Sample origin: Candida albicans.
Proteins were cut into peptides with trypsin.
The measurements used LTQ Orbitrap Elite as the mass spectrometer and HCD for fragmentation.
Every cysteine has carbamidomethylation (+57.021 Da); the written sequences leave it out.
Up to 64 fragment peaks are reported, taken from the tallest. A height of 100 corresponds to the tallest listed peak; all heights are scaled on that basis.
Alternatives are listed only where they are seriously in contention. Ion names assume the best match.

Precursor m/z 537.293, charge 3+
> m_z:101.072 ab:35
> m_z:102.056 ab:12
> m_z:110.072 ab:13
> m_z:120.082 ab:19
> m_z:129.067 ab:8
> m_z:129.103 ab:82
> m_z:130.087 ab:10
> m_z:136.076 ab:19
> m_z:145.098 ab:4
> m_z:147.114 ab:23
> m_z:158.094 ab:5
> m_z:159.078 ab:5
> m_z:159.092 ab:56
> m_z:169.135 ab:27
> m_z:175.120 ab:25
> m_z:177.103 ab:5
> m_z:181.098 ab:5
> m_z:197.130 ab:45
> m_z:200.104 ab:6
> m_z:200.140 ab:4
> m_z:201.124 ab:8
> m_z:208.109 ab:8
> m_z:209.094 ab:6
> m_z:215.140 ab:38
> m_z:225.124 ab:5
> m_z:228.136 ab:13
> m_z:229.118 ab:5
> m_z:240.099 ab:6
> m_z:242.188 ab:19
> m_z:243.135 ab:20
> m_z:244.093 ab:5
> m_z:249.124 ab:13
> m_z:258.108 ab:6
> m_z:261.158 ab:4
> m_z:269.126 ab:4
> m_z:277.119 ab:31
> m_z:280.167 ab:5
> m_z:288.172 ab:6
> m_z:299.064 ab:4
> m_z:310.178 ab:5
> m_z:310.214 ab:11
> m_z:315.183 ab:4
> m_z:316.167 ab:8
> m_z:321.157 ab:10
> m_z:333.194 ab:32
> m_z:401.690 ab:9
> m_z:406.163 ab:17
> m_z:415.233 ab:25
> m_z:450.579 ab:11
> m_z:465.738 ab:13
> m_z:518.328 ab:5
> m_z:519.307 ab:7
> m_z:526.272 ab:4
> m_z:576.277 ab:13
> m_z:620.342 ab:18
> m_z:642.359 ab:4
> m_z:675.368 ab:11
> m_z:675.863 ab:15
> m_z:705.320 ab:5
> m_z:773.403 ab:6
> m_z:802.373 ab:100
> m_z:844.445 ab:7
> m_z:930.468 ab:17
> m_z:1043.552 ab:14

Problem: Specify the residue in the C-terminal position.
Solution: Arginine, R.

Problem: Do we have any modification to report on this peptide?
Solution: No reportable modification.

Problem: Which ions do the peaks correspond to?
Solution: y7 (802.373); a2 (215.140); immonium Q (101.072); y1 (175.120); b2 (243.135); y11^2 (620.342); y8 (930.468); y12-NH3^2 (675.863); y9 (1043.552); y5 (576.277); y8^2 (465.738); immonium E (102.056); y12-H2O^2 (675.368); PVL internal (310.214); y7^2 (401.690); b2-H2O (225.124); y6 (705.320); y1-NH3 (158.094)

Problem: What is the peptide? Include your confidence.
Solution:
1. LEQPVLKPESANER (99%)

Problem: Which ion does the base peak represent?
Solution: It is y7 at m/z 802.373: the last 7 residues (PESANER), charge 1+.

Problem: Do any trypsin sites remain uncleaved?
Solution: Zero.

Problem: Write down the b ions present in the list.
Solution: b2.